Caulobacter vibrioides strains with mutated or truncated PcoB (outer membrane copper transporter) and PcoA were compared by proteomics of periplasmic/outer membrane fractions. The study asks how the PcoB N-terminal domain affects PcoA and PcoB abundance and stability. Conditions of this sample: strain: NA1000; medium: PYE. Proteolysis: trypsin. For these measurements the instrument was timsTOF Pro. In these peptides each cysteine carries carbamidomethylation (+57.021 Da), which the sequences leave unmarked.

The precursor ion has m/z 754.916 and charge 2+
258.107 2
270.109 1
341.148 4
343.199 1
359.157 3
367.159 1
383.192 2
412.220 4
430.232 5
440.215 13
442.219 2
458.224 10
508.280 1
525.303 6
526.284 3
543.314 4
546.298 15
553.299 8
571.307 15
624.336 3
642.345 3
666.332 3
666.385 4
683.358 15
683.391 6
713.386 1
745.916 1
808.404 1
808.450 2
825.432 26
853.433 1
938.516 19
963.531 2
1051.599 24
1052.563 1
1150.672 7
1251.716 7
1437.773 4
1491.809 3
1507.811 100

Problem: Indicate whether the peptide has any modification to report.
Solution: No, none to report.

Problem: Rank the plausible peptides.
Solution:
1. AGETVLIAAHGNSLR - 0.99

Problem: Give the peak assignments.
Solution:
b3: 258.11
b4-H2O: 341.15
b4: 359.16
a5: 430.23
b5-H2O: 440.22
b5: 458.22
a6: 543.31
y5: 546.30
b6-H2O: 553.30
b6: 571.31
y6-NH3: 666.33
b7-H2O: 666.39
y6: 683.36
y8-NH3: 808.40
b9-H2O: 808.45
y8: 825.43
y9: 938.52
b10: 963.53
y10: 1051.60
y11: 1150.67
y12: 1251.72
y14: 1437.77